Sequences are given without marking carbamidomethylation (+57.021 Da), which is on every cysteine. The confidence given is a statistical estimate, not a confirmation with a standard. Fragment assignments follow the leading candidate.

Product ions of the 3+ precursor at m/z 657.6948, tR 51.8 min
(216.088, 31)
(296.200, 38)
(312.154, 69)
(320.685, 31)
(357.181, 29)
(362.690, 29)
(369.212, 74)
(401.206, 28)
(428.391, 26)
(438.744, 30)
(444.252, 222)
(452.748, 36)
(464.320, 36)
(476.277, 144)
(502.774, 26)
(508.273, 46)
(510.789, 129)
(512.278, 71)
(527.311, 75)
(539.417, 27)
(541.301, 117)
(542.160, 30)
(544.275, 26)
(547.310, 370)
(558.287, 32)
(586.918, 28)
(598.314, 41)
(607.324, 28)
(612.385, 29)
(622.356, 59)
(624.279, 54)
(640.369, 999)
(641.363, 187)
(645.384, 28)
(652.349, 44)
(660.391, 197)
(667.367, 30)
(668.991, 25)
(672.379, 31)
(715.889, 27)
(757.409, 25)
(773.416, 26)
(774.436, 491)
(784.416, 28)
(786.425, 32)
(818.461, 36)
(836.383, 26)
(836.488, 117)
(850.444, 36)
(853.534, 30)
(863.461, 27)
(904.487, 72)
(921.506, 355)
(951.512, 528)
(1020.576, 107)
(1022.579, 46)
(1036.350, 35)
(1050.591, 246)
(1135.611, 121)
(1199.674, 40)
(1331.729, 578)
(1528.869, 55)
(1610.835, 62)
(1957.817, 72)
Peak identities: VPV internal 296.200; DVP internal 312.154; b6 2+ 320.685; b7 2+ 369.212; ADIT internal 401.206; b4 444.252; y8-NH3 2+ 452.748; y4 476.277; y9 2+ 510.789; b5 541.301; y5 547.310; b6-H2O 622.356; b6 640.369; y6 660.391; y13 2+ 715.889; y7-NH3 757.409; y7 774.436; b8-H2O 818.461; b8 836.488; y8-NH3 904.487; y8 921.506; b9 951.512; y9 1020.576; b10 1050.591; y10 1135.611; y12 1331.729; b15 1610.835
Best hit: KTDVPVPVDVFNIADITK, 99%
Modified residues: none
Error: -5.0 ppm
Share of listed intensity explained: 78%
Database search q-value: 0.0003
Precursor neutral mass: 1970.063 Da
Peptide ends: one end was not made by the enzyme

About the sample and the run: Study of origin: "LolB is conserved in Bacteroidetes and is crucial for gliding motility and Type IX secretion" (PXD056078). The sample was prepared from Flavobacterium johnsoniae. Cleaved with trypsin. Acquired on timsTOF Pro.